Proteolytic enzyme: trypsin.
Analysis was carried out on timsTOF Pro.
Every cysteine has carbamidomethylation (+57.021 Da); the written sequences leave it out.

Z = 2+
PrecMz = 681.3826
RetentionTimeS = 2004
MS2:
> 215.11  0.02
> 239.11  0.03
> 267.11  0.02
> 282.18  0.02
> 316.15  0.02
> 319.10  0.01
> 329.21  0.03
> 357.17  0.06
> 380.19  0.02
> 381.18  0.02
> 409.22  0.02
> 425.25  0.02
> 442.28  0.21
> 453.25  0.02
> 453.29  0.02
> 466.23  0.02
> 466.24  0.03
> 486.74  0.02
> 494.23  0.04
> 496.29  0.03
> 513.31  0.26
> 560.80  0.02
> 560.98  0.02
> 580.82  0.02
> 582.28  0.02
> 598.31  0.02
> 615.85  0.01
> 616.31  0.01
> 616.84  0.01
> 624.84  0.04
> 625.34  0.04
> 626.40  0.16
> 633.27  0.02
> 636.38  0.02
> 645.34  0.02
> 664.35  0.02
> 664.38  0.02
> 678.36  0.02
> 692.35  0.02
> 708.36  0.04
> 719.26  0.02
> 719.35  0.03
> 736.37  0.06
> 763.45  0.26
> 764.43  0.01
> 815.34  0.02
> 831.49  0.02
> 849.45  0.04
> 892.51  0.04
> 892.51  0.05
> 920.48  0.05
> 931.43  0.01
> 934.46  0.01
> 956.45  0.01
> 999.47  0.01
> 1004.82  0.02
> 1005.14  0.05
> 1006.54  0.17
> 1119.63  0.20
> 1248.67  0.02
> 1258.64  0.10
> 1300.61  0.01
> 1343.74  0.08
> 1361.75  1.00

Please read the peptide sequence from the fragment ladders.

The precursor sits at m/z 681.3826 with charge 2+, so the neutral mass is 1360.751 Da.

From the C-terminus, the y series, with water plus one proton (19.018) as its origin:
y(n) 442.28: +423.26 = a gap of unknown composition
y(n) 513.31: +71.03 = A
y(n) 626.40: +113.09 = L/I
y(n) 763.45: +137.05 = H
y(n) 892.51: +129.06 = E
y(n) 1006.54: +114.03 = N
y(n) 1119.63: +113.09 = L/I
y(n) 1248.67: +129.04 = E
How far from the last y ion to MH+? 113.09 = L/I

b ladder as read from the N-terminus, with a proton (1.007) as the base:
b(n) 736.37: +735.36 = a gap of unknown composition
b(n) 849.45: +113.08 = L/I
b(n) 920.48: +71.03 = A
From the end of the b ladder to the whole peptide (MH+, less water): 423.27 = a gap of unknown composition

These singly charged ions give only part of the sequence: LELNEHLA[423.26]. I and L are not distinguished.

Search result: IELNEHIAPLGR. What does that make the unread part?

423.26 = PLGR (calculated 423.259)
The whole peptide comes to 1360.746 Da, against 1360.751 measured.

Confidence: 0.99
Labelled peaks: 215.11: y2-NH3, 282.18: int IAP, 357.17: int ELN, 380.19: int EHI, 425.25: y4-NH3, 442.28: y4, 494.23: int LNEH, 496.29: y5-NH3, 513.31: y5, 582.28: b5-NH3, 624.84: y11 2+, 625.34: y11 2+ isotope, 626.40: y6, 708.36: a6, 719.35: b6-NH3, 736.37: b6, 763.45: y7, 849.45: b7, 892.51: y8, 920.48: b8, 1006.54: y9, 1119.63: y10, 1248.67: y11, 1361.75: precursor